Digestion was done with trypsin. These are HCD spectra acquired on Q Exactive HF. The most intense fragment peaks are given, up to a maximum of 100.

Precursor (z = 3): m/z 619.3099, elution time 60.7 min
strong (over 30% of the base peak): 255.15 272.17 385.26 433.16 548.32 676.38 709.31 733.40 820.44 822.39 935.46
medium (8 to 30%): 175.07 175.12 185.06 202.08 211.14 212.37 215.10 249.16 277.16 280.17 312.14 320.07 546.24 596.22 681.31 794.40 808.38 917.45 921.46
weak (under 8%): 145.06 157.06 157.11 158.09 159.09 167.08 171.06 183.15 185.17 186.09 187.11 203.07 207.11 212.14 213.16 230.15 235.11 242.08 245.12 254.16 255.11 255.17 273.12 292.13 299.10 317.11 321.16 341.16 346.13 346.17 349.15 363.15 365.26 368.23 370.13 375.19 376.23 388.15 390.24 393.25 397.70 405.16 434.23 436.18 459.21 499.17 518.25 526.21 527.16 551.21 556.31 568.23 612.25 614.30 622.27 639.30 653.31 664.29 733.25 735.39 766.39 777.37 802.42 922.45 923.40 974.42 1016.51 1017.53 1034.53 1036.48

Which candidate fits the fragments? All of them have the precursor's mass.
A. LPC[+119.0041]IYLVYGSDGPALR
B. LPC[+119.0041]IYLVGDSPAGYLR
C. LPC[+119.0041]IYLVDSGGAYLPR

Choice C, LPC[+119.0041]IYLVDSGGAYLPR. Match counts for b and y ions: 9 for A, 10 for B and 16 for C.

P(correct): 90%
Explained peaks: y1 +R at 175.12, y2 +P at 272.17, y3 +L at 385.26, y4 +Y at 548.32, y6 +GA at 676.38, y7 +G at 733.40, y8 +S at 820.44, y9 +D at 935.46, y10 +V at 1034.53, b2 +LP at 211.14, b3 +C[+119.0041] at 433.16, b4 +I at 546.24, b5 +Y at 709.31, b6 +L at 822.39, b7 +V at 921.46, b8 +D at 1036.48, y1-H2O at 157.11, y1-NH3 at 158.09, y2-H2O at 254.16, y2-NH3 at 255.15, y3-NH3 at 368.23, y8-H2O at 802.42, y9-H2O at 917.45, y10-H2O at 1016.51, a2 at 183.15, a3 at 405.16, a4 at 518.25, a5 at 681.31, a6 at 794.40, int. SG at 145.06, int. DS-CO at 175.07, int. DS-H2O at 185.06, int. LV-CO at 185.17, int. GGA at 186.09, int. VD-CO at 187.11, int. SGG at 202.08, int. DS at 203.07, int. AY-CO at 207.11, int. LV at 213.16, int. VD at 215.10, int. AY at 235.11, int. IY-CO at 249.16, int. SGGA at 273.12, int. IY at 277.16, int. GAY at 292.13, int. DSGG at 317.11, int. PC[+119.0041] at 320.07, int. GGAY at 349.15, int. YLV at 376.23, int. IYL at 390.24, int. C[+119.0041]IY at 499.17, int. PC[+119.0041]IY at 596.22, int. C[+119.0041]IYL at 612.25, int. PC[+119.0041]IYLV at 808.38